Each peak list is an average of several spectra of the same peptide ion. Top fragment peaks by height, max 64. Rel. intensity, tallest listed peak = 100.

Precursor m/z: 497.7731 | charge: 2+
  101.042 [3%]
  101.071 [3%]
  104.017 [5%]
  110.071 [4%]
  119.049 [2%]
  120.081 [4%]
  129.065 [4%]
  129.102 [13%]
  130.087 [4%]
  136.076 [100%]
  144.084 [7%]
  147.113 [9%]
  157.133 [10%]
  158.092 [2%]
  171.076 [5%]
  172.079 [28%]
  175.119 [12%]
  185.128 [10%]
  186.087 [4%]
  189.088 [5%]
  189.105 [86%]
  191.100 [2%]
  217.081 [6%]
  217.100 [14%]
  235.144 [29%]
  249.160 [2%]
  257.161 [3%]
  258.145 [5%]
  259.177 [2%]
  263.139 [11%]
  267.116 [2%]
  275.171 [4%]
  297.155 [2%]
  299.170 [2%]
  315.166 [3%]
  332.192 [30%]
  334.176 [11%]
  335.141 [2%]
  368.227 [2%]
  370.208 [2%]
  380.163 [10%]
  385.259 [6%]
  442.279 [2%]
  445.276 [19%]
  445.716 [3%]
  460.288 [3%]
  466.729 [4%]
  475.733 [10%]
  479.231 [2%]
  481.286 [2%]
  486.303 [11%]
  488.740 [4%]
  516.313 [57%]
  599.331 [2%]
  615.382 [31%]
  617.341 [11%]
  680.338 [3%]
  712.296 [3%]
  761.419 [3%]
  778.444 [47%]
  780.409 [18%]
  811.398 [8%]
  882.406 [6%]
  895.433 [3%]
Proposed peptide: CIYVAIGQK
Estimated confidence: 99%
Elemental formula: C45H75N11O12S; Matched intensity: 72%; Backbone bonds with an ion: 7 of 8; Organism: Escherichia coli
Fragment assignments: 147.113 y_1 | 275.171 y_2 | 332.192 y_3 | 445.276 y_4 | 516.313 y_5 | 615.382 y_6 | 778.444 y_7 | 217.100 b_2 | 380.163 b_3 | 479.231 b_4 | 129.102 y_1-H2O | 130.087 y_1-NH3 | 257.161 y_2-H2O | 258.145 y_2-NH3 | 315.166 y_3-NH3 | 761.419 y_7-NH3 | 189.105 a_2 | 157.133 int(AI-CO) | 158.092 int(GQ-CO) | 185.128 int(AI) | 186.087 int(GQ) | 235.144 int(YV-CO) | 263.139 int(YV) | 299.170 int(IGQ) | 334.176 int(YVA) | 370.208 int(AIGQ) | 101.071 immonium Q | 136.076 immonium Y

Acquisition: Organism(s): Escherichia coli. Method used for fragmentation: HCD.